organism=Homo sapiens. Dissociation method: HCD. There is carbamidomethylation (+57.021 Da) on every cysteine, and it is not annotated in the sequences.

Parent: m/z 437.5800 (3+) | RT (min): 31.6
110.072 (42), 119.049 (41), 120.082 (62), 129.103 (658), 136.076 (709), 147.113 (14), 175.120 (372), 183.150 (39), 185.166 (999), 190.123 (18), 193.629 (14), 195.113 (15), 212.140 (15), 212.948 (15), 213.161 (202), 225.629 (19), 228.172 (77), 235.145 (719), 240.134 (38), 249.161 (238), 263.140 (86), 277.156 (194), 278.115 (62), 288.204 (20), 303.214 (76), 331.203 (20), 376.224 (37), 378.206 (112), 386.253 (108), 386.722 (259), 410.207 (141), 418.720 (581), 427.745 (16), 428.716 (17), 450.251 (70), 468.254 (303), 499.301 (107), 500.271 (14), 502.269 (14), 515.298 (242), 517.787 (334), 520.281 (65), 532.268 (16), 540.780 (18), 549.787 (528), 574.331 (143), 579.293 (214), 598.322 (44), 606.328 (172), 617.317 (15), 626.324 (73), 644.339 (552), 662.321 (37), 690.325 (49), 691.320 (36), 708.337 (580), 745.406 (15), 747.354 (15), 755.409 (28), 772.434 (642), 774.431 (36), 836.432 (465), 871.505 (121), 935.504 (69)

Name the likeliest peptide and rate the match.
VLYVKEEM[Oxidation]KR
Confidence: very likely
Other contenders: -

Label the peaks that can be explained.
imm. Y (136.076), y(1) (175.120), a(2) (185.166), y(3)-CH4SO++ (193.629), b(2) (213.161), y(3)++ (225.629), internal VK (228.172), internal YV-CO (235.145), internal LY-CO (249.161), internal YV (263.140), internal LY (277.156), y(2) (303.214), b(3) (376.224), y(3)-CH4SO (386.253), y(6)-CH4SO++ (386.722), y(6)-NH3++ (410.207), y(6)++ (418.720), y(3) (450.251), y(7)++ (468.254), y(4)-CH4SO (515.298), y(8)-CH4SO++ (517.787), internal YVKE (520.281), y(8)-H2O++ (540.780), y(8)++ (549.787), y(9)-CH4SO++ (574.331), y(4) (579.293), y(9)++ (606.328), y(5)-CH4SO (644.339), y(5)-H2O (690.325), y(5) (708.337), y(6)-CH4SO (772.434), y(6) (836.432), y(7)-CH4SO (871.505), y(7) (935.504)

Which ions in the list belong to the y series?
y1, y2, y3, y4, y5, y6, y7, y8 and y9.

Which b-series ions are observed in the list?
b2 and b3.

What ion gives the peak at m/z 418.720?
The annotation at m/z 418.720 is y(6)++, which stands for the last 6 residues (KEEMKR), charge 2+.

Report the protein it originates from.
eIF5-mimic protein 1 (BZW2, Q9Y6E2), residues 276 to 285.